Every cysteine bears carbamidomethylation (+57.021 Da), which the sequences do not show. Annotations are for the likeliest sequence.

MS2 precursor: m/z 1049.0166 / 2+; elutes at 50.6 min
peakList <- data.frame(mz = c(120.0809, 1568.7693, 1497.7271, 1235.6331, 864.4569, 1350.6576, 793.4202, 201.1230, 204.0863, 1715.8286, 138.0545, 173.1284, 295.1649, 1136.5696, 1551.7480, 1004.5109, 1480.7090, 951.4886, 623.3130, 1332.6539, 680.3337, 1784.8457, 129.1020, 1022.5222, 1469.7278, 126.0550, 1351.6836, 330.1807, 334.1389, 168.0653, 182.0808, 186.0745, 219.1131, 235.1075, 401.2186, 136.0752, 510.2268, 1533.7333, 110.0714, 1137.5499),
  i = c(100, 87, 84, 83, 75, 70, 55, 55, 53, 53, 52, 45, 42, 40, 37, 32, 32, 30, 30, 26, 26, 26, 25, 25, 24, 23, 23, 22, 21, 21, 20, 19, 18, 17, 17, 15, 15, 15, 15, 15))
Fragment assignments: 182.0808: y1 +Y, 295.1649: y2 +L, 510.2268: b5, 623.3130: b6 +L, 680.3337: b7 +G, 793.4202: b8 +L, 864.4569: b9 +A, 951.4886: b10 +S, 1022.5222: b11 +A, 1136.5696: b12 +N, 1235.6331: b13 +V, 1350.6576: b14 +D, 1497.7271: b15 +F, 1568.7693: b16 +A, 1715.8286: b17 +F, 1004.5109: b11-H2O, 1332.6539: b14-H2O, 1480.7090: b15-NH3, 1551.7480: b16-NH3, 1784.8457: b18-H2O, 1469.7278: a15, 173.1284: int. SL-CO, 201.1230: int. SL, 219.1131: int. FA, 235.1075: int. FS, 334.1389: int. DFA, 110.0714: imm. H, 120.0809: imm. F, 136.0752: imm. Y
Possible peptides:
  GTHVDLGLASANVDFAFSLY (0.99)
Modifications: none | Calculated mass: 2096.0215 Da | Precursor mass error: -1.3 ppm | Bond coverage: 15 of 19 | Protein match: Alpha-1-antichymotrypsin (SERPINA3, P01011) | Residues: 42-61 | Precursor neutral mass: 2096.019 Da | Order not shown by the fragments: G1-D5

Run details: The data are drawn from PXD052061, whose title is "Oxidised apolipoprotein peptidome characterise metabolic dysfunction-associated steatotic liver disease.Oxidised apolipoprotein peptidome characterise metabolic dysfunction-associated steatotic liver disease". The sample was prepared from Homo sapiens. Conditions of this sample: material: serum. Undigested sample; no protease applied. The peptides were measured on Q Exactive.